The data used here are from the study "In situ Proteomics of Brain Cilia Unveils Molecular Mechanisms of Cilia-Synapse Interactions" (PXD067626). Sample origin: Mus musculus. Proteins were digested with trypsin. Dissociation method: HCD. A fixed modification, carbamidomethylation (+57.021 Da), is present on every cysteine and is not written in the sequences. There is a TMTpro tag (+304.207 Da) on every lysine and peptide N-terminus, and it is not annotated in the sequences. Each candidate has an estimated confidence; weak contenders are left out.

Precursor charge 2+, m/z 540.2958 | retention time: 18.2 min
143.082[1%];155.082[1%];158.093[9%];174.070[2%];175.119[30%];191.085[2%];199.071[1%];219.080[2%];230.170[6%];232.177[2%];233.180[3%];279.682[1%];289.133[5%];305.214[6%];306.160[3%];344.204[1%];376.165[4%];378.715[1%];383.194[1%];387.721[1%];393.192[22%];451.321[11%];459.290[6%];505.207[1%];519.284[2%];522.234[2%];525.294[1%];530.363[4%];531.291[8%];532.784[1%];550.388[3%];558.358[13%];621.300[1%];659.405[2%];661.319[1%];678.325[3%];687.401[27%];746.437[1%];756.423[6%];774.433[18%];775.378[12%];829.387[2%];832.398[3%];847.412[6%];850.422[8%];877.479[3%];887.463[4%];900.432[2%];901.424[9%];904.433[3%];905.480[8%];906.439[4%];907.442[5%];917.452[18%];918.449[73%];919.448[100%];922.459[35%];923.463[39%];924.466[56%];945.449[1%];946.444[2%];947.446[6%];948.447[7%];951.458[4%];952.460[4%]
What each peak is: 175.119 y1 +R; 306.160 y2 +M; 393.192 y3 +S; 522.234 y4 +E; 621.300 y5 +V; 678.325 y6 +G; 459.290 b2 +PG; 558.358 b3 +V; 687.401 b4 +E; 774.433 b5 +S; 905.480 b6 +M; 158.093 y1-NH3; 289.133 y2-NH3; 376.165 y3-NH3; 505.207 y4-NH3; 756.423 b5-H2O; 887.463 b6-H2O; 530.363 a3; 659.405 a4; 746.437 a5; 877.479 a6; 531.291 precursor-H2O^2; 305.214 intact tag
Possible peptides:
  PGVESMR (confidence 0.99)
Formula: C39[13C]7H79N11[15N]2O14S
Error: +0.4 ppm
Explained intensity: 30%
Cleavages seen: 6 of 6
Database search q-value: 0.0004
Source protein: Nck-associated protein 1 (Nckap1, P28660)
Location: 660-666
Measured neutral mass: 1078.577 Da
Order not shown by the fragments: none